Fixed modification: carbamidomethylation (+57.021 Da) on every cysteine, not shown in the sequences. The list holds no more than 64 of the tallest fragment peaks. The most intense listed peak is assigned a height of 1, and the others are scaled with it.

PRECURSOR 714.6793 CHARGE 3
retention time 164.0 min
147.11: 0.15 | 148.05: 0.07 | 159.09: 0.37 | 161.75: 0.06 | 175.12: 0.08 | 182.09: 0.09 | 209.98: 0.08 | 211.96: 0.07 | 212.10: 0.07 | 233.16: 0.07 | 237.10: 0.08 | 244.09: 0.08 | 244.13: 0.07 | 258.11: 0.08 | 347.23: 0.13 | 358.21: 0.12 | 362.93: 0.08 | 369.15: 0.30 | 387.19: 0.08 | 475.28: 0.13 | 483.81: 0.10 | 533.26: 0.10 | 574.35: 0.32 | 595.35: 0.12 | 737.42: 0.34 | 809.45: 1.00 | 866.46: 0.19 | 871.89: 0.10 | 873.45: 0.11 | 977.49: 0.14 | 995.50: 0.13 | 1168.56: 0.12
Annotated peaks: 147.11 [y1], 347.23 [y3], 475.28 [y4], 574.35 [y5], 737.42 [y6], 866.46 [y7], 533.26 [b4], 977.49 [y8-NH3], 182.09 [b2-H2O], 369.15 [b3-NH3], 244.09 [EN internal], 258.11 [EQ internal], 159.09 [imm. W]
Match: QAWFIENEEQEYVQTVK as its M+1 isotope
How sure: probable
Alternative assignments: none in contention
Mods: none; Theoretical neutral mass: 2140.0113 Da; Share of listed intensity explained: 48%; Measured neutral mass: 2141.016 Da (M+1 peak); Residues the ladder does not order: Q1-F4, I5-Q10, T15-V16

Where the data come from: The sample was taken from Homo sapiens. Sample details: material: omental adipose tissue; method: label-free, Q Exactive. Protease used: trypsin. The experiment used HCD for fragmentation.